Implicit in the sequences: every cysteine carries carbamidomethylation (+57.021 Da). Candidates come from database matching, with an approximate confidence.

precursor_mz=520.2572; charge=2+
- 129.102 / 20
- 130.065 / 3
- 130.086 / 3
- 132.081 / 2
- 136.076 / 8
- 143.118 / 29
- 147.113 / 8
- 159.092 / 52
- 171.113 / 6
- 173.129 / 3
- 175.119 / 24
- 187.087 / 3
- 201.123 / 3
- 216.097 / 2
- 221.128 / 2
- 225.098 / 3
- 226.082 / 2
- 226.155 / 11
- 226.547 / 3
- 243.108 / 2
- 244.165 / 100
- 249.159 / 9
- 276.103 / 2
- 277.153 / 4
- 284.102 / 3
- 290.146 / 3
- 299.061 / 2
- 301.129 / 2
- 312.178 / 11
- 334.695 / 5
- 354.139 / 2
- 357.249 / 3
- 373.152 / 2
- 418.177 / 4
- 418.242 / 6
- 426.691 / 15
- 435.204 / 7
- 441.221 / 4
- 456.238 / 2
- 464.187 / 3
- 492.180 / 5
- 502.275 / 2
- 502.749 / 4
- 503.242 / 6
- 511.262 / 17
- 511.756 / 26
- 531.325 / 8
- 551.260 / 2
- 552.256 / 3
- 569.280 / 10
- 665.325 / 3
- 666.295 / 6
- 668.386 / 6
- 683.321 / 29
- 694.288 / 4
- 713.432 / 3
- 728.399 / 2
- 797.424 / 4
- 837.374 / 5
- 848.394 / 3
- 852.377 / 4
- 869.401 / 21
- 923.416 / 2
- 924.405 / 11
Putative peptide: GLWNQEHR [secure]
Molecular formula: C45H66N16O13
Precursor error: +0.3 ppm
Share of listed intensity explained: 39%
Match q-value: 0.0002
Source protein: Glutamine--fructose-6-phosphate aminotransferase [isomerizing] (glmS, H9UCB6)
Neutral mass: 1038.500 Da
Peak identities: [(175.119, "y1"), (312.178, "y2"), (441.221, "y3"), (569.280, "y4"), (683.321, "y5"), (869.401, "y6"), (435.204, "y6 2+"), (171.113, "b2"), (552.256, "y4-NH3"), (666.295, "y5-NH3"), (852.377, "y6-NH3"), (426.691, "y6-NH3 2+"), (143.118, "a2"), (159.092, "W immonium")]

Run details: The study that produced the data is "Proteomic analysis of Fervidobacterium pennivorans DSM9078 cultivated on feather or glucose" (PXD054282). This sample is of Fervidobacterium pennivorans DSM 9078 origin. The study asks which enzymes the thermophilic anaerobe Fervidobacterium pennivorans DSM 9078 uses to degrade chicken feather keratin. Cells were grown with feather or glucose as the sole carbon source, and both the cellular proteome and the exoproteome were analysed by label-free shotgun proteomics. Sample conditions: strain: DSM 9078; genome: CP003260. The protease here was trypsin. The peptides were measured on Orbitrap Exploris 480.